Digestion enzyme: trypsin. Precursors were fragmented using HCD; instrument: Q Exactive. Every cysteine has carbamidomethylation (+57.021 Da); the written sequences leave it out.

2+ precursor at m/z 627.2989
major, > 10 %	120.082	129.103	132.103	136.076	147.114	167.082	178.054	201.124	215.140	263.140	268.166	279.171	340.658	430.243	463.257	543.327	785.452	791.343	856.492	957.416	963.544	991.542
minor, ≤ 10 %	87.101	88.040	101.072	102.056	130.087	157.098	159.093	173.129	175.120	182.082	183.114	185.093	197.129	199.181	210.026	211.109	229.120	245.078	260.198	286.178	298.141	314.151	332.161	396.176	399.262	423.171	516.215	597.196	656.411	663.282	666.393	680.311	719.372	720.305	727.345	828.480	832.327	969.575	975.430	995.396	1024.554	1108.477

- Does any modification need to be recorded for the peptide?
  Yes, it bears oxidation on M5.

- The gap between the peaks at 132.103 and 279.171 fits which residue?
  They sit 147.068 apart, and that matches phenylalanine (F) (residue mass 147.068).

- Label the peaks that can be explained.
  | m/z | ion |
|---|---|
| 101.072 | Q immonium |
| 102.056 | E immonium |
| 120.082 | F immonium |
| 132.103 | y1 |
| 279.171 | y2 |
| 298.141 | b3 |
| 314.151 | internal PSF-H2O |
| 332.161 | internal PSF |
| 423.171 | internal M[+15.9949]FQ |
| 463.257 | y4 |
| 516.215 | b5 |
| 663.282 | b6 |
| 720.305 | internal PEAM[+15.9949]FQ |
| 727.345 | b7-CH4SO |
| 791.343 | b7 |
| 957.416 | b9-H2O |
| 975.430 | b9 |

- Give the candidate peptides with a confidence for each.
  APEAM[+15.9949]FQPSFL (secure, 98%)

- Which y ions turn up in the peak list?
  y1, y2 and y4.